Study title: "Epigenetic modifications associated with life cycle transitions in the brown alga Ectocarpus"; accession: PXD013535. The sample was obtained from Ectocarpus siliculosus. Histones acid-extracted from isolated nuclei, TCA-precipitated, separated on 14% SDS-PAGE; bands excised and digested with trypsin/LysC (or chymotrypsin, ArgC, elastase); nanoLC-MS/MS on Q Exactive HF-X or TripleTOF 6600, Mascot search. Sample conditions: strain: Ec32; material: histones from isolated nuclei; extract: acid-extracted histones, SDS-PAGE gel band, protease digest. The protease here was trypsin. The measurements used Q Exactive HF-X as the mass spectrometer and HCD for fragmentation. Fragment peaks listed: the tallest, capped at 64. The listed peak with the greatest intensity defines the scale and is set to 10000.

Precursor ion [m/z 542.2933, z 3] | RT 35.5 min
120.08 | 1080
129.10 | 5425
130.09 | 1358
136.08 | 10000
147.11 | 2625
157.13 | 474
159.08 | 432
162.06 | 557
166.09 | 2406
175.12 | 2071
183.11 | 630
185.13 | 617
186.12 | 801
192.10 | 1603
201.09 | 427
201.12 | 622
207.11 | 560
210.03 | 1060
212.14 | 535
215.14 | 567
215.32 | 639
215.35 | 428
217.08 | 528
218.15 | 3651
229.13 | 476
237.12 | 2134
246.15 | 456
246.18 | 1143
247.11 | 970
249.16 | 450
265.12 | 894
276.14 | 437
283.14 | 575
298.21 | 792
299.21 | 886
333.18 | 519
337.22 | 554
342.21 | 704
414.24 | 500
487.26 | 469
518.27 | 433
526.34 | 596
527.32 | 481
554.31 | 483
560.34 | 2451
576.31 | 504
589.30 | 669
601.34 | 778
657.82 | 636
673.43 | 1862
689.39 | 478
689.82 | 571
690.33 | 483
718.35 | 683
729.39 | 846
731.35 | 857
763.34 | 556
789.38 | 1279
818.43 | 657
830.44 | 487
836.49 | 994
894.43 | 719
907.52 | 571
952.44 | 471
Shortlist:
1) M(ox)KEIAEAYLGKEVK (confidence 99%)
Modified residues: oxidation on M1
Molecular formula: C72H121N17O23S
Mass error: +2.4 ppm
Bonds covered: 9 of 13
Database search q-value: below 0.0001
Protein match: Molecular chaperones HSP70/HSC70, HSP70 superfamily (HSP, D8LI58)
Position in protein: 178-191
Taxon: Ectocarpus siliculosus
Precursor neutral mass: 1623.858 Da
Order taken from the database: M1-K2, E3-I4, G10-E12
Peak identities: y_1-H2O = 129.10, y_1-NH3 = 130.09, Imm-Y = 136.08, y_1 = 147.11, b_2-CH4SO = 212.14, y_2 = 246.18, b_2 = 276.14, y_6 2+ = 337.22, int. GKEV = 414.24, b_4 = 518.27, y_10 2+ = 554.31, y_5 = 560.34, b_5 = 589.30, y_6 = 673.43, b_6 = 718.35, b_7 = 789.38, y_7 = 836.49, y_8 = 907.52, b_8 = 952.44